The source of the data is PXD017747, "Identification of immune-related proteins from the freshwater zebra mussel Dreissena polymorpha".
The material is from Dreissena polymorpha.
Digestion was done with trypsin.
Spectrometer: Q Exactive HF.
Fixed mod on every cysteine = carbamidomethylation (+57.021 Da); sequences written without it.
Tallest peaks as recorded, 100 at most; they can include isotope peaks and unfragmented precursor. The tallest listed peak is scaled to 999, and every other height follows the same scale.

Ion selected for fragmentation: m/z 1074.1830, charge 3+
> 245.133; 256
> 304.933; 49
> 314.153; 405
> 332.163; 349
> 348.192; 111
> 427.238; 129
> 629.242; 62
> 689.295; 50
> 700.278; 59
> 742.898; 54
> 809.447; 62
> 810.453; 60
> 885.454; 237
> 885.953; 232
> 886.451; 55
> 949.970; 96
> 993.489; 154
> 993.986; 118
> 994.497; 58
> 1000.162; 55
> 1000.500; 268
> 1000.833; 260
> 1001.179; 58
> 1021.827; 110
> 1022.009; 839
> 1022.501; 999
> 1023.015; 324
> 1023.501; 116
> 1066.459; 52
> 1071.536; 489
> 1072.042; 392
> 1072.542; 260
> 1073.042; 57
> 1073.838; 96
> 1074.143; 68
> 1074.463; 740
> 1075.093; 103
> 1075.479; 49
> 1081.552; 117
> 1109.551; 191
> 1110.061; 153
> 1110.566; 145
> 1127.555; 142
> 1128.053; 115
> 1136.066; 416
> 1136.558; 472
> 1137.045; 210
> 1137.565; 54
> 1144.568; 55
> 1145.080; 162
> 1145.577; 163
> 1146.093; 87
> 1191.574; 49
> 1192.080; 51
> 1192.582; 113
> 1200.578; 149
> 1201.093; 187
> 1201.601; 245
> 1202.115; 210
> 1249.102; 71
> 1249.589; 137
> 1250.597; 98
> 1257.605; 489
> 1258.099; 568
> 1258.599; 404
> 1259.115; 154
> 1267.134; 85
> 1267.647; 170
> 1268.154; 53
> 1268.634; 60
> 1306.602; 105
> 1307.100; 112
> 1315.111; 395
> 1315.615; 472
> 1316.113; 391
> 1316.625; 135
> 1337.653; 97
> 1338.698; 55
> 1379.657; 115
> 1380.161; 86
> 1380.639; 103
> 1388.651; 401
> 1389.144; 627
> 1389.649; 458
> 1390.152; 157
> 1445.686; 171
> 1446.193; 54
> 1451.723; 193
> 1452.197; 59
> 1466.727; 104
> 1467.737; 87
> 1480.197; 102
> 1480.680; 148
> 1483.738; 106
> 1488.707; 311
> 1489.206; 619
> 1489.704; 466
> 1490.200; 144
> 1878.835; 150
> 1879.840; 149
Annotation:
885.454	y16(2+)
949.970	y17(2+)
993.489	y18(2+)
1022.009	y19(2+)
1071.536	y20(2+)
1136.066	y21(2+)
1200.578	y22(2+)
1257.605	y23(2+)
1315.111	y24(2+)
1388.651	y25(2+)
1488.707	y27(2+)
245.133	b2
332.163	b3
1267.647	y10-17
1338.698	y11-17
1466.727	y13-17
1127.555	y21-17(2+)
1191.574	y22-18(2+)
1249.102	y23-17(2+)
1306.602	y24-17(2+)
1379.657	y25-18(2+)
1480.197	y27-17(2+)
314.153	b3-18
427.238	b4-18
348.192	internal SLF
885.953	y16(2+) iso1
886.451	y16(2+) iso2
993.986	y18(2+) iso1
1072.042	y20(2+) iso1
1072.542	y20(2+) iso2
1073.042	y20(2+) iso3
1128.053	y21-17(2+) iso1
1136.558	y21(2+) iso1
1192.080	y22-18(2+) iso1
1192.582	y22-18(2+) iso2
1258.099	y23(2+) iso1
1258.599	y23(2+) iso2
1307.100	y24-17(2+) iso1
1315.615	y24(2+) iso1
1316.113	y24(2+) iso2
1316.625	y24(2+) iso3
1380.161	y25-18(2+) iso1
1389.144	y25(2+) iso1
1389.649	y25(2+) iso2
1390.152	y25(2+) iso3
1467.737	y13-17 iso1
1489.206	y27(2+) iso1
1489.704	y27(2+) iso2
1490.200	y27(2+) iso3
Shortlist:
1. MISLFDNEEVGSESAQGAASSFQEYVLRR, probability 99%
Modifications: none
Chemical formula: C138H214N38O49S
Error: +4.0 ppm
Intensity explained: 63%
Bonds covered: 12 of 28
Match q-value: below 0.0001
Residues whose order the peaks leave open: M1-I2, S14-R29